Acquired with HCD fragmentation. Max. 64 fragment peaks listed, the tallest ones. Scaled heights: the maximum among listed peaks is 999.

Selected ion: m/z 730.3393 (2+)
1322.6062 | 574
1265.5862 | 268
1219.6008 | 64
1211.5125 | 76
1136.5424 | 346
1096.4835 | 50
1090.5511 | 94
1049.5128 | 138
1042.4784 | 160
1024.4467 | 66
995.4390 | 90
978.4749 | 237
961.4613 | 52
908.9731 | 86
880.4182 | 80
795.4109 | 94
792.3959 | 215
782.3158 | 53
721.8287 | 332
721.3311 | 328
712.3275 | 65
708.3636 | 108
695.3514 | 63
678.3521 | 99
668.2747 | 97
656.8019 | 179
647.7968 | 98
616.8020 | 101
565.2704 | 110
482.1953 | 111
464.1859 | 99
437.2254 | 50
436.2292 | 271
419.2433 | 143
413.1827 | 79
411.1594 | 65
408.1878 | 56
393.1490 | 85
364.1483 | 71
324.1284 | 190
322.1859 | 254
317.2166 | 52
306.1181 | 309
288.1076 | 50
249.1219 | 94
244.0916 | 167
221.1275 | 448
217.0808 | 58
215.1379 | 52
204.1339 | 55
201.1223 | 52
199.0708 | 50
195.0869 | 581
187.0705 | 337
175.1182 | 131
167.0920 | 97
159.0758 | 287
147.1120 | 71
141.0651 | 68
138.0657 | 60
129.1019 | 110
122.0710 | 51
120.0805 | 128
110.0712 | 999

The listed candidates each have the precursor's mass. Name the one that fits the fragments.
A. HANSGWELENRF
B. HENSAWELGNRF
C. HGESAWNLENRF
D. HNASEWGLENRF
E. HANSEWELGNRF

C

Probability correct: 99%
Peak assignments: 110.07 is H immonium | 120.08 is F immonium | 141.07 is int. SA-H2O | 159.08 is int. SA | 167.09 is a2 | 187.07 is int. GE | 195.09 is b2 | 199.07 is int. ES-H2O | 217.08 is int. ES | 244.09 is int. EN | 306.12 is b3-H2O | 322.19 is y2 | 324.13 is b3 | 393.15 is b4-H2O | 411.16 is b4 | 436.23 is y3 | 464.19 is b5-H2O | 482.20 is b5 | 565.27 is y4 | 647.80 is b11 2+ | 668.27 is b6 | 678.35 is y5 | 721.33 is p-H2O 2+ | 721.83 is p-NH3 2+ | 782.32 is b7 | 792.40 is y6 | 978.47 is y7 | 1024.45 is b9 | 1049.51 is y8 | 1136.54 is y9 | 1265.59 is y10 | 1322.61 is y11